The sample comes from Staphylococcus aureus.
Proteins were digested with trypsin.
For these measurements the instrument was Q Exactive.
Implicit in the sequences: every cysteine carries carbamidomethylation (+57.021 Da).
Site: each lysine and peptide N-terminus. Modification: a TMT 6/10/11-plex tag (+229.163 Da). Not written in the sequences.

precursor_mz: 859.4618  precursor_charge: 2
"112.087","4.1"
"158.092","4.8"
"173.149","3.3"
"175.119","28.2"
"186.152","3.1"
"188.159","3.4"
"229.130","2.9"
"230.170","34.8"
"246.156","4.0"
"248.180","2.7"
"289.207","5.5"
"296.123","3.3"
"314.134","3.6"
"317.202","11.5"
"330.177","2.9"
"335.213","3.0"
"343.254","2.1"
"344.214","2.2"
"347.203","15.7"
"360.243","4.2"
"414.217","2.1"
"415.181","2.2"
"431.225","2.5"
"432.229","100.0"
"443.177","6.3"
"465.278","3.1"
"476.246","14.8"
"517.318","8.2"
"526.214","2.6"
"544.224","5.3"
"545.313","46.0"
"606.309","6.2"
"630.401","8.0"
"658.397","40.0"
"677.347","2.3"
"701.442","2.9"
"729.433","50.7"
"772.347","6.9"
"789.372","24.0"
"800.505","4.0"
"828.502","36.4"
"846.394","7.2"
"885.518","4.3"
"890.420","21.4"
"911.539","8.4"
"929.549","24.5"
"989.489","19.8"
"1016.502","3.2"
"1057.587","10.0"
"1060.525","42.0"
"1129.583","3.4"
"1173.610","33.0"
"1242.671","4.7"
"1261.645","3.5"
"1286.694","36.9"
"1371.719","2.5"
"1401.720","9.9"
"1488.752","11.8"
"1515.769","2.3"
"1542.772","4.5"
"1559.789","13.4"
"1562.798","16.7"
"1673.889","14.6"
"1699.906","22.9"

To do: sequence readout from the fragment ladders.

The precursor appears at m/z 859.4618 with charge 2+; its neutral mass is 1716.909 Da.

y-ion series, C-terminus onward, starting at 19.018 (water plus a proton):
y1 175.119: +156.101 = R
y2 246.156: +71.037 = A
y3 347.203: +101.047 = T
y4 476.246: +129.043 = E
y 789.372: +313.126 = an open gap
y 890.420: +101.048 = T
y 989.489: +99.069 = V
y 1060.525: +71.036 = A
y 1173.610: +113.085 = L/I
y 1286.694: +113.084 = L/I
y 1401.720: +115.026 = D
From: last y ion; to: whole peptide (MH+); difference: 316.20 = S with the terminal +229.16

b series, N-terminal end first, starting from the mass of a proton (1.007):
b1 317.202: +316.195 = S with the terminal +229.16
b2 432.229: +115.027 = D
b3 545.313: +113.084 = L/I
b4 658.397: +113.084 = L/I
b5 729.433: +71.036 = A
b6 828.502: +99.069 = V
b7 929.549: +101.047 = T
b 1242.671: +313.122 = an open gap
b 1371.719: +129.048 = E
Gap from the last b ion to MH+ - H2O: 328.19 = an open gap

Result: SDLLAVT<313.122>ETAR, incomplete where a mass is shown. I and L are not distinguished.

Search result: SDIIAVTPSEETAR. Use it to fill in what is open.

Gap 313.122 -> PSE (313.127)
The peptide's calculated mass is 1716.910 Da.

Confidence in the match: 99%
Peaks accounted for:
immonium R-NH3	112.087
y1-NH3	158.092
y1	175.119
y2-NH3	229.130
whole tag	230.170
y2	246.156
a1	289.207
int(PSE-H2O)	296.123
int(PSE)	314.134
b1	317.202
y3-NH3	330.177
y3	347.203
b2-H2O	414.217
int(TPSE)	415.181
b2	432.229
int(PSEE)	443.177
y4	476.246
a3	517.318
int(PSEET)	544.224
b3	545.313
a4	630.401
b4	658.397
a5	701.442
b5	729.433
y7-NH3	772.347
y7	789.372
a6	800.505
b6	828.502
y8	890.420
b7-H2O	911.539
b7	929.549
y9	989.489
y10	1060.525
y11	1173.610
b10	1242.671
y12	1286.694
b11	1371.719
y13	1401.720